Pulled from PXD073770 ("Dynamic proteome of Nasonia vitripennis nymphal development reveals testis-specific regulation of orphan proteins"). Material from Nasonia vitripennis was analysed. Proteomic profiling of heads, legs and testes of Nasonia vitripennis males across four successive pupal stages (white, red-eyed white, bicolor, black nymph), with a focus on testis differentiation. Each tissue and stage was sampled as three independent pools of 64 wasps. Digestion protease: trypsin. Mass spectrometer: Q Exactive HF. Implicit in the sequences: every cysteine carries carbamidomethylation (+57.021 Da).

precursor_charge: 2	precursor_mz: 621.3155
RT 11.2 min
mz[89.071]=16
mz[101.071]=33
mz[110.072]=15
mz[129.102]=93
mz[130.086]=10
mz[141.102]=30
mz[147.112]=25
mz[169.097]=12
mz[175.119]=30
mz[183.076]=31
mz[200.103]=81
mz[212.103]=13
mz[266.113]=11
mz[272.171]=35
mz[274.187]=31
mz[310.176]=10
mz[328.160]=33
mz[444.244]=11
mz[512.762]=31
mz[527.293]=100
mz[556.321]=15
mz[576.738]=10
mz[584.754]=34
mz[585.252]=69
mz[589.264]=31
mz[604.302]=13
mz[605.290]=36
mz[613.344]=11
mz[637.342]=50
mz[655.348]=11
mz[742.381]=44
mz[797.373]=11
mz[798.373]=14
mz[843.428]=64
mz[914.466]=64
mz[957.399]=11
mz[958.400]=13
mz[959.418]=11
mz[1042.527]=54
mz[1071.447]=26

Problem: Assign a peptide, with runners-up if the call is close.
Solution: AQQATSQPASPR
Reliability: 99%
Close rivals: n/a

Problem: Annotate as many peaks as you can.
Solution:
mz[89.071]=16 ?
mz[101.071]=33 Q immonium
mz[110.072]=15 ?
mz[129.102]=93 ?
mz[130.086]=10 ?
mz[141.102]=30 internal PA-CO
mz[147.112]=25 ?
mz[169.097]=12 internal PA
mz[175.119]=30 y1
mz[183.076]=31 b2-NH3
mz[200.103]=81 b2
mz[212.103]=13 ?
mz[266.113]=11 ?
mz[272.171]=35 y2
mz[274.187]=31 ?
mz[310.176]=10 ?
mz[328.160]=33 b3
mz[444.244]=11 ?
mz[512.762]=31 y10-H2O++
mz[527.293]=100 y5
mz[556.321]=15 ?
mz[576.738]=10 ?
mz[584.754]=34 ?
mz[585.252]=69 ?
mz[589.264]=31 ?
mz[604.302]=13 ?
mz[605.290]=36 ?
mz[613.344]=11 ?
mz[637.342]=50 y6-H2O
mz[655.348]=11 y6
mz[742.381]=44 y7
mz[797.373]=11 ?
mz[798.373]=14 ?
mz[843.428]=64 y8
mz[914.466]=64 y9
mz[957.399]=11 ?
mz[958.400]=13 ?
mz[959.418]=11 ?
mz[1042.527]=54 y10
mz[1071.447]=26 ?

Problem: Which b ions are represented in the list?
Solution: b2 and b3.

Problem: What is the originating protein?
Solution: TOG domain-containing protein (A0A7M7QJL2), residues 1477 to 1488; number of other genes with the same peptide: 18.